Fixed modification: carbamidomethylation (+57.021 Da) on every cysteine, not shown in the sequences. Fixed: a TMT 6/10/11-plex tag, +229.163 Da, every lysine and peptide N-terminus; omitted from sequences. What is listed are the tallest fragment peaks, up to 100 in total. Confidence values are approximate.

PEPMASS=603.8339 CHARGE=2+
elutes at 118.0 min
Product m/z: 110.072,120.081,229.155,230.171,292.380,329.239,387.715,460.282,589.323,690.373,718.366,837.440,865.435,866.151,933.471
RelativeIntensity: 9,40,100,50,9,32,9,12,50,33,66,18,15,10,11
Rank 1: VMEEFLPL (99%)
Chemical formula: C54[13C]4H92N9[15N]O15S
Calculated monoisotopic mass: 1205.6569 Da
Error: -3.0 ppm
Matched intensity: 90%
Backbone bonds with an ion: 6 of 7
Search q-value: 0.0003
Protein match: Aldehyde dehydrogenase family 3 member A2b isoform X1 (aldh3a2b, A0AC58I8M7)
Taxon: Danio rerio
Neutral mass: 1205.653 Da
Order taken from the database: P7-L8
Annotated peaks: Imm-F at 120.081, y_2 at 229.155, tag ion at 230.171, b_1 at 329.239, b_2 at 460.282, b_3 at 589.323, a_4 at 690.373, b_4 at 718.366, a_5 at 837.440, b_5 at 865.435

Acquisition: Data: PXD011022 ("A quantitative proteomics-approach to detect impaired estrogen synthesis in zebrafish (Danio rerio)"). The sample was taken from Danio rerio. Recorded for this sample: material: testis; time: 21 days exposure. The protease used was trypsin. Measurements were performed with Q Exactive as the instrument.